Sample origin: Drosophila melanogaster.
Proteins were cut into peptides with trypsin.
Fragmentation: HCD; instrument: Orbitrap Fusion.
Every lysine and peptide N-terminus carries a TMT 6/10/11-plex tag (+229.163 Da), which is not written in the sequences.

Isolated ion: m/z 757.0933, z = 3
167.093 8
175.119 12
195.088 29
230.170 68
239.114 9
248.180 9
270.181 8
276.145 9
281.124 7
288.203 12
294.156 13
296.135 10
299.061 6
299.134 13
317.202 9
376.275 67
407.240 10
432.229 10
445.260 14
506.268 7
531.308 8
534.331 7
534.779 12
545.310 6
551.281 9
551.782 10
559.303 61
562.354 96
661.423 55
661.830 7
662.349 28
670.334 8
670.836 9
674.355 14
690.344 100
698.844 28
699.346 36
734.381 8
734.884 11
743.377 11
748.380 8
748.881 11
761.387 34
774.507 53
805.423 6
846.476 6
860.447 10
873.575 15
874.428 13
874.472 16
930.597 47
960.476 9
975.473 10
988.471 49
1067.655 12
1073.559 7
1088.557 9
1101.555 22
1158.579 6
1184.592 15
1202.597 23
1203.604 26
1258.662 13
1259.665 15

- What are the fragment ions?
  y1 +K 376.275
y2 +W 562.354
y3 +V 661.423
y4 +L 774.507
y5 +V 873.575
y6 +G 930.597
y7 +H 1067.655
y7++ 534.331
b1 +S 317.202
b2 +Q 445.260
b3 +N 559.303
b4 +M 690.344
b6 +PS 874.428
b7 +N 988.471
b8 +L 1101.555
b9 +T 1202.597
b10++ +H 670.334
b11++ +G 698.844
b12++ +V 748.380
b9-H2O 1184.592
a3 531.308
a4 662.349
a7 960.476
a8 1073.559
internal-HG-CO 167.093
internal-HG 195.088
internal-TH 239.114
internal-GVL 270.181
internal-PSN-H2O 281.124
internal-HGV 294.156
internal-THG 296.135
internal-PSN 299.134
internal-HGVL 407.240
whole tag 230.170
b10++ isotope 670.836
b11++ isotope 699.346
b12++ isotope 748.881
b9 isotope 1203.604

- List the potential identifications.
  SQNMPSNLTHGVLVWK
Estimated probability: 0.90

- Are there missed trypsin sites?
  None were missed.